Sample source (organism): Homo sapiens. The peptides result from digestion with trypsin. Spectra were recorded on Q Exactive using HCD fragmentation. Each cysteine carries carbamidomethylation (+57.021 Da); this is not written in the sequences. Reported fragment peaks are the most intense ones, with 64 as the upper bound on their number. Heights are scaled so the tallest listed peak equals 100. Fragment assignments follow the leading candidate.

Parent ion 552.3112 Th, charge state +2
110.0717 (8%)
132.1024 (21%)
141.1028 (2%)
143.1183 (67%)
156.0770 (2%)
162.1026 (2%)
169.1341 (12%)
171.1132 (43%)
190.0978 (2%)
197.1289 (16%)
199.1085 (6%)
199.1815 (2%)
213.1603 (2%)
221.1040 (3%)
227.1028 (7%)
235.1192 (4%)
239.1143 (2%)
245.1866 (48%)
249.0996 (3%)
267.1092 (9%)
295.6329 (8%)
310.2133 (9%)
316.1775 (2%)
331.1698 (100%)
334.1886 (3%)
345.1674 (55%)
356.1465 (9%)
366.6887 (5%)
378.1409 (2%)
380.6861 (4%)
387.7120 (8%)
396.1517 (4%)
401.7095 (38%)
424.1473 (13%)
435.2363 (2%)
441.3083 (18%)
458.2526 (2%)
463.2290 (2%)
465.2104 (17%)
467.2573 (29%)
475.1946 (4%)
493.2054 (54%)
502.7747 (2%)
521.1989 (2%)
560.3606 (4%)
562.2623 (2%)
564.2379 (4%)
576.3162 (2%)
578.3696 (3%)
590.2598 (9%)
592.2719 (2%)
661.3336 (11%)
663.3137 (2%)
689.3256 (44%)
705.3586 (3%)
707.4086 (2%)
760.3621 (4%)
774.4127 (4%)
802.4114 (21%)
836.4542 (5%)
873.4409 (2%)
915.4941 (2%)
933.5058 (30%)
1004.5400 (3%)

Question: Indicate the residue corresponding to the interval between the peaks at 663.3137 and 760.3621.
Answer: The residue mass of proline (P) is 97.0528, which matches the gap of 97.0484.

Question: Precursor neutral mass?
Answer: M = (m/z − 1.00728) × 2 = 1102.608 Da.

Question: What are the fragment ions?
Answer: 132.1024 = y1, 245.1866 = y2, 441.3083 = y4, 578.3696 = y5, 707.4086 = y6, 836.4542 = y7, 933.5058 = y8, 467.2573 = y8²⁺, 1004.5400 = y9, 502.7747 = y9²⁺, 171.1132 = b2, 663.3137 = b6, 760.3621 = b7, 380.6861 = b7²⁺, 915.4941 = y8-H2O, 458.2526 = y8-H2O²⁺, 143.1183 = a2, 310.2133 = int PVL, 334.1886 = int HPV, 356.1465 = int PEE, 378.1409 = int EEH-H2O, 396.1517 = int EEH, 463.2290 = int EHPV, 493.2054 = int PEEH, 590.2598 = int PEEHP, 689.3256 = int PEEHPV, 110.0717 = immonium H

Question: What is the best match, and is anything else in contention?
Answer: VAPEEHPVLL (0.99)

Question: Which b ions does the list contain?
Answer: b2, b6 and b7.